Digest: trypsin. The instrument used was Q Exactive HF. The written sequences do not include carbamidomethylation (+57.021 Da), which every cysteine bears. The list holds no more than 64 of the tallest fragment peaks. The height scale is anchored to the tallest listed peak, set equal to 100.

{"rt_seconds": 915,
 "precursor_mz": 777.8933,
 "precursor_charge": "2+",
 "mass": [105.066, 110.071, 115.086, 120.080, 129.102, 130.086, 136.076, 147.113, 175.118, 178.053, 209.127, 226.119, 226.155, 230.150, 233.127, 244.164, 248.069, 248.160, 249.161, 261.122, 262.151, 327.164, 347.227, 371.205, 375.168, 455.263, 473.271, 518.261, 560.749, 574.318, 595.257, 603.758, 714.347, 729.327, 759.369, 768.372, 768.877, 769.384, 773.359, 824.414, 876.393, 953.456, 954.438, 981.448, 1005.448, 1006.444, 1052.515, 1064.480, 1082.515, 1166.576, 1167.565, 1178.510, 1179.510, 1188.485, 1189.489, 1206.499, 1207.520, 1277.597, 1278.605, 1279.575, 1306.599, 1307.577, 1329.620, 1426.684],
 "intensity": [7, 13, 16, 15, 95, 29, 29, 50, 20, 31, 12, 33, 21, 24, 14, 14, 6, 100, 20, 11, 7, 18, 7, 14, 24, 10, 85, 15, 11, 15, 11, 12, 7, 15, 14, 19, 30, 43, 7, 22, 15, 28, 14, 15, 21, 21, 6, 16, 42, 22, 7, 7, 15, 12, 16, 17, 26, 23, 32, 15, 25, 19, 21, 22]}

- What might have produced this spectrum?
  * KPYNVESYTPQTK, probability 0.99

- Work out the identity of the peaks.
  147.113 = y1; 248.160 = y2; 473.271 = y4; 574.318 = y5; 824.414 = y7; 953.456 = y8; 1052.515 = y9; 1166.576 = y10; 1329.620 = y11; 1426.684 = y12; 226.155 = b2; 1082.515 = b9; 129.102 = y1-H2O; 130.086 = y1-NH3; 230.150 = y2-H2O; 455.263 = y4-H2O; 209.127 = b2-NH3; 371.205 = b3-H2O; 714.347 = b6-NH3; 769.384 = precursor-NH3++; 226.119 = internal-PQ; 233.127 = internal-PY-CO; 261.122 = internal-PY; 327.164 = internal-TPQ; 375.168 = internal-PYN; 136.076 = Imm-Y

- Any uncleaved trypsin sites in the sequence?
  Zero.